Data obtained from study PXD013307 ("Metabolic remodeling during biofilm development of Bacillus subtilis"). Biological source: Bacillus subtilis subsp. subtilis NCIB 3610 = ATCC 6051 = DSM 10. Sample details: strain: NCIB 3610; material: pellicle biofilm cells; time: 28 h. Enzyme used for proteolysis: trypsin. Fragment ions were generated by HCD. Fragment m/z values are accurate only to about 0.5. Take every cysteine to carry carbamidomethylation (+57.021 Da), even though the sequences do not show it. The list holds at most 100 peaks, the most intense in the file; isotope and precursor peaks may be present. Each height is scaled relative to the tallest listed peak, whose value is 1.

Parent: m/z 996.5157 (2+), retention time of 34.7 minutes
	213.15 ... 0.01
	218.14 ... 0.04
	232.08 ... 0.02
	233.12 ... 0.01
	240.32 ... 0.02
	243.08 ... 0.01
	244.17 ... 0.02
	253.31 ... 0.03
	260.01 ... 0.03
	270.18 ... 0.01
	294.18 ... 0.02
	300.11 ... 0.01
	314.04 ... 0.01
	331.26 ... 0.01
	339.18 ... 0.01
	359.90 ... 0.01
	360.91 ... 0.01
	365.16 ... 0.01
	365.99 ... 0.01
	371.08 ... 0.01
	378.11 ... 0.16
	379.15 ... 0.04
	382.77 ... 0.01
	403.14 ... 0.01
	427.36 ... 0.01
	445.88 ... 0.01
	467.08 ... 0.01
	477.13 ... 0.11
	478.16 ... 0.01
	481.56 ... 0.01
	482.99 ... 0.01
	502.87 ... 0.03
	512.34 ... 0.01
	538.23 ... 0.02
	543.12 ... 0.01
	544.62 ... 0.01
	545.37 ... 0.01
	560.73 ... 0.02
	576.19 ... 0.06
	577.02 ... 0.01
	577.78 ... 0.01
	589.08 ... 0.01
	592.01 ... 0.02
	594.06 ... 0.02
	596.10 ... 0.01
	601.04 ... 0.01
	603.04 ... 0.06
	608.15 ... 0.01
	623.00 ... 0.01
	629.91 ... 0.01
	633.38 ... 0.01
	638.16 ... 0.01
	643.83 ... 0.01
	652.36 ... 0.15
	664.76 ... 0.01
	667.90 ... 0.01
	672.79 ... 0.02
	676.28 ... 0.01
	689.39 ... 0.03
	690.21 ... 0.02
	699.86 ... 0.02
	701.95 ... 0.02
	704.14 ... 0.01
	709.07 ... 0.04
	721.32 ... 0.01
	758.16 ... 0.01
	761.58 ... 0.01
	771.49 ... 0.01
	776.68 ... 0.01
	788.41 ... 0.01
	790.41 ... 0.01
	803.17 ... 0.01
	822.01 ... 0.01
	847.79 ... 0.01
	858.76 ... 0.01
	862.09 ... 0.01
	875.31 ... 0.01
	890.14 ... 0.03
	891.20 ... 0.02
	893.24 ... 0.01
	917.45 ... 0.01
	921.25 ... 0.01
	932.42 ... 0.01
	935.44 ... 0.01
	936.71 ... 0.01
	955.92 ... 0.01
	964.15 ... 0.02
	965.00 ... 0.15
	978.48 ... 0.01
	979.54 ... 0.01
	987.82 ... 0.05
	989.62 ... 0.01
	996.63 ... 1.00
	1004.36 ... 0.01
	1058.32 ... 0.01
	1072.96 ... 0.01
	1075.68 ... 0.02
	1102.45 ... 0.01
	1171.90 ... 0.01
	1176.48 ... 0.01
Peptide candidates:
1) IREYAAGENAEVIVVCAK (confidence 99%)
Modified residues: only the fixed ones
Molecular formula: C86H142N24O28S
Theoretical neutral mass: 1991.0146 Da
Mass error: +1.1 ppm
Explained intensity: 30%
Backbone bonds with an ion: 12 of 17
Source protein: Ribosome-binding ATPase YchF (ychF, P37518)
Residues: 225-242
Neutral mass: 1991.017 Da
Residues whose order the peaks leave open: I1-R2, E3-A5, A6-G7, A17-K18
Peaks accounted for: y2 = 218.14; y3 = 378.11; y4 = 477.13; y5 = 576.19; y6 = 689.39; y7 = 788.41; y8 = 917.45; y10 = 1102.45; b2 = 270.18; b5 = 633.38; b7 = 761.58; b8 = 890.14; b9 = 1004.36; b9(2+) = 502.87; b11(2+) = 603.04; b12(2+) = 652.36; a3 = 371.08; a6 = 676.28; precursor-18(2+) = 987.82; y3 13C = 379.15; y4 13C = 478.16; y5 13C = 577.02; b8 13C = 891.20